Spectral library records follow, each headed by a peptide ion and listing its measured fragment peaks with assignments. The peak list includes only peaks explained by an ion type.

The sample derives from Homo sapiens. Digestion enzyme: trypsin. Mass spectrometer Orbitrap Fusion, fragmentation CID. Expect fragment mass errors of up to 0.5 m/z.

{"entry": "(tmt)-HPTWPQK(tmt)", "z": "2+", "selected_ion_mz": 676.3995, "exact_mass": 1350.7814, "productMz": [339.2, 367.1, 376.2, 601.4, 667.3, 733.3, 751.3, 787.4, 985.5, 986.5], "ab": [0.15, 0.42, 0.06, 0.37, 0.12, 0.06, 0.13, 0.09, 1.00, 0.12], "ion": ["a(1)", "b(1)", "y(1)", "y(3)", "precursor-18^2+", "b(4)-18", "b(4)", "y(4)", "y(6)", "y(6) isotope"]}
Estimated confidence: 95%

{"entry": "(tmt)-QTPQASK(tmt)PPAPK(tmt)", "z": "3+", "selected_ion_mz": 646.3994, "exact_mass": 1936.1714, "productMz": [230.1, 358.1, 369.8, 376.3, 459.3, 473.3, 544.2, 548.4, 591.4, 600.4, 624.5, 639.9, 732.9, 738.5, 739.9, 790.5, 1199.7], "ab": [0.10, 0.08, 0.13, 0.06, 0.12, 0.30, 0.06, 0.07, 0.17, 1.00, 0.09, 0.12, 0.22, 0.61, 0.37, 0.17, 0.06], "ion": ["b(2)^2+", "b(1)", "y(5)^2+", "y(1)", "b(2)", "y(2)", "y(3)", "y(6)^2+", "b(7)-18^2+", "b(7)^2+", "y(4)-17", "b(8)-18^2+", "b(10)^2+", "y(5)", "y(10)^2+", "y(11)^2+", "b(7)"]}
Estimated confidence: 99%

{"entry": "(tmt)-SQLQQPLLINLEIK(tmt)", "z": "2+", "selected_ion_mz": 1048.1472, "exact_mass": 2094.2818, "productMz": [376.2, 445.2, 489.3, 558.3, 686.4, 786.5, 814.4, 827.5, 845.5, 958.6, 1024.4, 1039.4, 1071.7, 1137.7, 1250.8, 1281.8, 1282.7, 1392.8, 1409.9, 1477.9, 1520.9, 1537.9, 1606.9, 1651.0, 1720.0], "ab": [0.12, 0.15, 0.14, 0.14, 0.27, 0.14, 0.65, 0.11, 0.33, 0.25, 0.19, 0.22, 0.11, 0.26, 0.33, 1.00, 0.15, 0.11, 0.19, 0.11, 0.10, 0.19, 0.22, 0.12, 0.21], "ion": ["y(1)", "b(2)", "y(2)", "b(3)", "b(4)", "a(5)", "b(5)", "y(5)-18", "y(5)", "y(6)", "b(7)", "precursor-18^2+", "y(7)", "b(8)", "b(9)", "y(9)", "y(9) isotope", "y(10)-17", "y(10)", "b(11)", "y(11)-17", "y(11)", "b(12)", "y(12)", "b(13)"]}
Estimated confidence: 99%

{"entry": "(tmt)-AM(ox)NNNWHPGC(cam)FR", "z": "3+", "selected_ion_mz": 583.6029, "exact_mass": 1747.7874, "productMz": [387.2, 557.5, 636.2, 651.4, 790.3, 976.4], "ab": [0.20, 0.83, 1.00, 0.13, 0.15, 0.21], "ion": ["y(6)^2+", "b(7)^2+", "y(5)", "y(10)^2+", "b(5)", "b(6)"]}
Estimated confidence: 99%